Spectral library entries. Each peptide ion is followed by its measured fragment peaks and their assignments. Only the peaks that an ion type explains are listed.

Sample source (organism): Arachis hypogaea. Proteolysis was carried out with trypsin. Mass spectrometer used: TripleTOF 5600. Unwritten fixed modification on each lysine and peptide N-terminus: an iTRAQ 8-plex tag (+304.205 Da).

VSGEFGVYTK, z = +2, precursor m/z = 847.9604
404.279 -> 0.238 "b1+"
451.322 -> 0.122 "y1+"
491.313 -> 0.047 "b2+"
677.387 -> 0.062 "b4+"
715.427 -> 0.048 "y3+"
824.434 -> 0.053 "b5+"
881.456 -> 0.099 "b6+"
1018.581 -> 0.054 "y6+"
1143.600 -> 0.063 "b8+"
1244.630 -> 0.022 "b9+"
1291.706 -> 0.026 "y9+"
1694.955 -> 1.000 "parent+"
Conf.: 0.99